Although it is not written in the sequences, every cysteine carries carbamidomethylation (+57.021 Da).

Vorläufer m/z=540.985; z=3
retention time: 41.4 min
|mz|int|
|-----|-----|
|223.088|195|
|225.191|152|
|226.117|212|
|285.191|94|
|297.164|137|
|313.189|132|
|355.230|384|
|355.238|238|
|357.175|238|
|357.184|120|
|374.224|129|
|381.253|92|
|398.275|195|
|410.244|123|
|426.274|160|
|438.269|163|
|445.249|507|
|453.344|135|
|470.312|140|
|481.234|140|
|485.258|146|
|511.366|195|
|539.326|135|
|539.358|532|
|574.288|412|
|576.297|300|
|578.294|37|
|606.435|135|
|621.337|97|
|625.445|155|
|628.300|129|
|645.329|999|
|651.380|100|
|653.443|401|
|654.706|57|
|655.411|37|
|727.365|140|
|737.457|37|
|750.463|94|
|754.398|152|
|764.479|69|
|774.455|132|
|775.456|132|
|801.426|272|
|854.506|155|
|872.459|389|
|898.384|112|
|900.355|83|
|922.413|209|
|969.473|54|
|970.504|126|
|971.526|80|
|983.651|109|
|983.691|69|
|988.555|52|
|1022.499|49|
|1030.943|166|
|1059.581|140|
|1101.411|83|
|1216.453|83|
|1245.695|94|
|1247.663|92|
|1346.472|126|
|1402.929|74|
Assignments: 645.329 y6; 539.358 b6; 445.249 y4; 574.288 y5; 872.459 y9; 355.230 b4; 801.426 y8; 357.175 internal GVAE; 226.117 internal PAG; 398.275 a5; 426.274 b5; 485.258 y10 2+; 727.365 y7-NH3; 313.189 internal LAGA; 628.300 y6-NH3; 357.184 y3-NH3
Candidate: LLAGALLPAGVAEAAQR - 99%
Formula: C72H125N21O21
Monoisotopic mass: 1619.9359 Da
Share of listed intensity explained: 45%
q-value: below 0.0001
Order not shown by the fragments: L1-G4, G10-V11, A14-R17

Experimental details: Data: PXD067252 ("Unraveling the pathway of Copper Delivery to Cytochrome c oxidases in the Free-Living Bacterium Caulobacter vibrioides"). Sample organism: Caulobacter vibrioides NA1000. The sample: strain: NA1000; material: whole cells. Digested with trypsin. Instrument = timsTOF Pro.